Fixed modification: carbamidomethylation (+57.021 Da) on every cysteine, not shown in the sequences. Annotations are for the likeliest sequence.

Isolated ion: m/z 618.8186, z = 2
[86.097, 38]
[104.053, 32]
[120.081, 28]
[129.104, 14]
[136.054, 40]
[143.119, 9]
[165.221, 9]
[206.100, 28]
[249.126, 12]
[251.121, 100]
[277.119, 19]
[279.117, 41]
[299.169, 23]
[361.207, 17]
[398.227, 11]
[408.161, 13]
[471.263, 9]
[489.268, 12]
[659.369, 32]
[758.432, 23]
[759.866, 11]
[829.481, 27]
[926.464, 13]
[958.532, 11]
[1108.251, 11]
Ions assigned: 361.207: y3, 489.268: y4, 659.369: y6, 758.432: y7, 829.481: y8, 958.532: y9, 279.117: b2, 408.161: b3, 129.104: y1-H2O, 471.263: y4-H2O, 251.121: a2, 249.126: int(FE-CO), 277.119: int(FE), 299.169: int(GLQ), 86.097: imm L/I, 104.053: imm M, 120.081: imm F
Best hit: MFEAVGLQVDK
Estimated probability: 0.99
Mods: none
Calculated monoisotopic mass: 1235.6220 Da
Precursor error: +0.5 ppm
Explained intensity: 77%
From protein: Pseudouridine synthase (rluB, A0A0H2ZM97)
Protein positions: 192-202
Observed mass: 1235.623 Da
Residues the ladder does not order: M1-F2, G6-L7, V9-K11

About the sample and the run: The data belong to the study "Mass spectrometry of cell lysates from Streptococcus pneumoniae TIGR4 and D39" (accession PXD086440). The study covers Streptococcus pneumoniae TIGR4 and Streptococcus pneumoniae D39. Recorded for this sample: strain: TIGR4; genotype: wild type; material: cell lysate; extract: size-exclusion fractions 4-5, >10 kDa, SDS-PAGE band. The digest was prepared with trypsin. Measured on Q Exactive HF.